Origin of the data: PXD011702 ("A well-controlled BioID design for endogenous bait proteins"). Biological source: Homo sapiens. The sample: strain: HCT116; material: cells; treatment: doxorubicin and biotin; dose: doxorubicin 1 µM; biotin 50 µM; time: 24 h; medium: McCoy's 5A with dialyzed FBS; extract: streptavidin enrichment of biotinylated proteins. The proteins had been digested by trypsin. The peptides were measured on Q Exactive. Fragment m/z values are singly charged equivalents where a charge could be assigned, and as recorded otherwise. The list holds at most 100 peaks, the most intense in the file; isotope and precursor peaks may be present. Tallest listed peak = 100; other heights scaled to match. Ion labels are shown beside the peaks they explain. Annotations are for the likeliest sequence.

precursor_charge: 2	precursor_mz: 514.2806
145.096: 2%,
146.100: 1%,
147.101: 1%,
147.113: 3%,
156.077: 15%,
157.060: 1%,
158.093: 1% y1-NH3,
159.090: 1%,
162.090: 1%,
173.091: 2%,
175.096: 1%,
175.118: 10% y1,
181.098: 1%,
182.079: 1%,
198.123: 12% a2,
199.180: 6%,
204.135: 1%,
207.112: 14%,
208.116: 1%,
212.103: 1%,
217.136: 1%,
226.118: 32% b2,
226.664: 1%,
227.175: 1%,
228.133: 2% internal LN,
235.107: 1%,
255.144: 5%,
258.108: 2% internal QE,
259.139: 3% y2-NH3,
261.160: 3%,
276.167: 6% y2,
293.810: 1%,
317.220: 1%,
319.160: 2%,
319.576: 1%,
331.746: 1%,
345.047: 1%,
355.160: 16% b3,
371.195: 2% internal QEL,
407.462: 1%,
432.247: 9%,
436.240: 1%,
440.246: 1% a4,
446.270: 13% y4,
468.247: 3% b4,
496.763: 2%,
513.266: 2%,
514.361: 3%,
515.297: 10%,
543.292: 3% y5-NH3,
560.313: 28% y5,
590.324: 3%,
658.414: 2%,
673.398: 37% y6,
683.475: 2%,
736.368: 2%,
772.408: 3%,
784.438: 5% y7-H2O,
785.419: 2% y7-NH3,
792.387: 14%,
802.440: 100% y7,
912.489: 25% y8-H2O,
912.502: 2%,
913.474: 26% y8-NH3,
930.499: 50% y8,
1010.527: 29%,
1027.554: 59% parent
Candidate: PQELNGITR
Est. probability: 0.99
PTMs: none
Molecular formula: C43H74N14O15
Share of listed intensity explained: 73%
Backbone bonds with an ion: 7 of 8
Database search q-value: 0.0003
Protein match: Fatty acid synthase (FASN, P49327)
Residues: 302-310
Residues the ladder does not order: G6-I7